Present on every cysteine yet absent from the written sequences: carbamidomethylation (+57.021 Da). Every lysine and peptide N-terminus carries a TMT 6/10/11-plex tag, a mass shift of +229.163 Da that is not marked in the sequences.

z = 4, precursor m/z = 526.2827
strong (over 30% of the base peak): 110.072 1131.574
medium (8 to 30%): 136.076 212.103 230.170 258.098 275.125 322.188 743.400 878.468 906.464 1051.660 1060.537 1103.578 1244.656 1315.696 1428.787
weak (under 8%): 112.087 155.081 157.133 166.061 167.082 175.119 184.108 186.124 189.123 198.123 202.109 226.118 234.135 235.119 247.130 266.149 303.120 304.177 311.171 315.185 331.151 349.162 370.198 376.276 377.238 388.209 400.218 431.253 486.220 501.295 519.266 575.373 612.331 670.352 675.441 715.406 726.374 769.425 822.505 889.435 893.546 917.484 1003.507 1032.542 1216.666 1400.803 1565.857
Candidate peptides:
1. RDQNYPGAIAIHHPNVA (0.99)
PTMs: only the fixed ones
Mass error: -0.2 ppm
Share of listed intensity explained: 80%
Bond coverage: 12 of 16
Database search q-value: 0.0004
Source protein: Protease 1 (P15636)
Species: Achromobacter lyticus
Termini: one end was not made by the enzyme
Explained peaks: 189.12 [y2]; 400.22 [y4]; 501.30 [b2]; 315.19 [b3 2+]; 743.40 [b4]; 906.46 [b5]; 1003.51 [b6]; 1060.54 [b7]; 1131.57 [b8]; 1244.66 [b9]; 1315.70 [b10]; 1428.79 [b11]; 612.33 [b3-NH3]; 726.37 [b4-NH3]; 889.44 [b5-NH3]; 715.41 [a4]; 878.47 [a5]; 1032.54 [a7]; 1103.58 [a8]; 1216.67 [a9]; 155.08 [int(PG)]; 184.11 [int(PN-CO)]; 212.10 [int(PN)]; 226.12 [int(PGA)]; 235.12 [int(HP)]; 247.13 [int(HH-CO)]; 275.13 [int(HH)]; 311.17 [int(PNV)]; 322.19 [int(AIH)]; 349.16 [int(HPN)]; 388.21 [int(IHH)]; 486.22 [int(HHPN)]; 110.07 [imm(H)]; 112.09 [imm(R-NH3)]; 136.08 [imm(Y)]; 230.17 [tag ion]

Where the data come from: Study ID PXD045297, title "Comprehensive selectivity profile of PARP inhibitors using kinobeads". The sample was prepared from Homo sapiens. The proteins had been digested by trypsin.